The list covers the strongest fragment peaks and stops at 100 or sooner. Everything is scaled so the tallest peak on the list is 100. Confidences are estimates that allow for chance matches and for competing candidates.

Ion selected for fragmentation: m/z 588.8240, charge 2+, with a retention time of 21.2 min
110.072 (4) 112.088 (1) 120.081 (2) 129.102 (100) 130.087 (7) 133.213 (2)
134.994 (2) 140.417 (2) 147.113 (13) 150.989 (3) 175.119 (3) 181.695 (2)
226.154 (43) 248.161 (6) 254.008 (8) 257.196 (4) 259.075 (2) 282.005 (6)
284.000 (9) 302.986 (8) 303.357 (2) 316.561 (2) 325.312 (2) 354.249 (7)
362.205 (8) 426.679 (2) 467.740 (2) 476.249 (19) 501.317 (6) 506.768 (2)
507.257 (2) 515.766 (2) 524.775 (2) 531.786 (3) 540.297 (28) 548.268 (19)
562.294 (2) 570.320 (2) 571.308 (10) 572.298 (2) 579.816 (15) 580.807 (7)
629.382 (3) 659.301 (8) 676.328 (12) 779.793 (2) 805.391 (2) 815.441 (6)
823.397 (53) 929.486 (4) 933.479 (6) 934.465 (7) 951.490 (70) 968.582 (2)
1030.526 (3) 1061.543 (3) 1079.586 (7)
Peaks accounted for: 147.113 = y1 +K; 248.161 = y2 +T; 362.205 = y3 +N; 548.268 = y5 +GE; 676.328 = y6 +Q; 823.397 = y7 +F; 951.490 = y8 +K; 476.249 = y8(2+); 1079.586 = y9 +K; 540.297 = y9(2+); 226.154 = b2 +PK; 354.249 = b3 +K; 501.317 = b4 +F; 629.382 = b5 +Q; 815.441 = b7 +GE; 929.486 = b8 +N; 1030.526 = b9 +T; 515.766 = b9(2+); 129.102 = y1-H2O; 130.087 = y1-NH3; 659.301 = y6-NH3; 805.391 = y7-H2O; 933.479 = y8-H2O; 934.465 = y8-NH3; 467.740 = y8-NH3(2+); 531.786 = y9-NH3(2+); 506.768 = b9-H2O(2+); 507.257 = b9-NH3(2+); 579.816 = p-H2O(2+); 257.196 = int KK; 120.081 = imm. F
Best match: PKKFQGENTK, very strong
Molecular formula: C52H85N15O16; Calculated monoisotopic mass: 1175.6299 Da; Mass error: +3.0 ppm; Intensity explained: 84%; Backbone bonds with an ion: 8 of 9; Protein: Coiled-coil domain-containing protein 124 (CCDC124, Q96CT7); Location: 2-11; Species: Homo sapiens

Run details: Sample: Homo sapiens. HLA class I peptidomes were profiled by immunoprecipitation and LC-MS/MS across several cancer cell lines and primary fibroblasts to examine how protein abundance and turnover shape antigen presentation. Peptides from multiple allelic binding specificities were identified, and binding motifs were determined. Acquired with HCD fragmentation.